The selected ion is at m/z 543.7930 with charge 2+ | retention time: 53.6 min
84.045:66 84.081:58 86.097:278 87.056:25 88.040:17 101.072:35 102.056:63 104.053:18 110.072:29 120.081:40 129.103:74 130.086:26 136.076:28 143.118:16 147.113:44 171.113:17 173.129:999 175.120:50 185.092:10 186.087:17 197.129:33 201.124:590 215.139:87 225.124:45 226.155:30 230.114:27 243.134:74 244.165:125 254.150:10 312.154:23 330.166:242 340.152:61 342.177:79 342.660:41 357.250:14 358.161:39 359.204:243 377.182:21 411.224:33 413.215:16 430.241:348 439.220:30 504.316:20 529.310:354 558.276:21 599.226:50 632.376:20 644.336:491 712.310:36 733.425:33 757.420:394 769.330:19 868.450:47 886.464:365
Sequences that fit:
1) SLELDVAPSR | 99%
Calculated mass: 1085.5717 Da; Intensity explained: 84%; Cleavages seen: 7 of 9; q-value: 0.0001; From protein: SulP family inorganic anion transporter (F7D13_03320, A0ABX6EGQ3); Residues: 2-11; Order not fixed by the main ion series: S1-L2, P8-S9
Fragment matches:
84.045 imm(E-H2O)
86.097 imm(L/I)
88.040 imm(D)
102.056 imm(E)
143.118 internal VA-CO
171.113 internal VA
173.129 a2
175.120 y1
185.092 internal PS
201.124 b2
215.139 internal LE-CO
225.124 internal LE-H2O
243.134 internal LE
312.154 b3-H2O
330.166 b3
340.152 internal ELD-H2O
342.177 y3-NH3
358.161 internal ELD
359.204 y3
413.215 y4-NH3
430.241 y4
529.310 y5
558.276 b5
644.336 y6
757.420 y7
868.450 y8-H2O
886.464 y8

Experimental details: Source species: Methylocystis hydrogenophila. Recorded for this sample: strain: SC2; material: cells. The protease here was trypsin. Acquisition instrument: Q Exactive.